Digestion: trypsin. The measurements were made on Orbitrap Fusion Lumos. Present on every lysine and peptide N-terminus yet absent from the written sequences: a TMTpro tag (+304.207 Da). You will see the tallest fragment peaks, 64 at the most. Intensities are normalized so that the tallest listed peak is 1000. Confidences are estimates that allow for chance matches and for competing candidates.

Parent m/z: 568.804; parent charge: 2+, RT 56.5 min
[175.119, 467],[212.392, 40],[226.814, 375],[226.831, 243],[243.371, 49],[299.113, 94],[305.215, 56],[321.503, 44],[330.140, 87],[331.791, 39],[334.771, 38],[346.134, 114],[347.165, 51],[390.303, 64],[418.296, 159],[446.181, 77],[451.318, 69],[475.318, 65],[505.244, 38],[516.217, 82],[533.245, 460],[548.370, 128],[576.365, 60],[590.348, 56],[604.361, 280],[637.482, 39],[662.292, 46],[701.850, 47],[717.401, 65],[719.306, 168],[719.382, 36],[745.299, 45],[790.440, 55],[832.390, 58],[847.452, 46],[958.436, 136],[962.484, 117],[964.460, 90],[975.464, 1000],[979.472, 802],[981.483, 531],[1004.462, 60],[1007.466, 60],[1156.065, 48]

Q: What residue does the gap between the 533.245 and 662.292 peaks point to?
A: The gap is 129.047, which matches glutamate (E), residue mass 129.043.

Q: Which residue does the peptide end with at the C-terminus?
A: Arginine (R).

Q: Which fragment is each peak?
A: 175.119 y1 +R, 347.165 y3 +GD, 533.245 y4 +W, 662.292 y5 +E, 719.306 y6 +G, 418.296 b1 +L, 475.318 b2 +G, 604.361 b3 +E, 790.440 b4 +W, 847.452 b5 +G, 962.484 b6 +D, 330.140 y3-NH3, 516.217 y4-NH3, 390.303 a1, 576.365 a3, 305.215 intact tag

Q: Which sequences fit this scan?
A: LGEWGDR (confidence 0.99)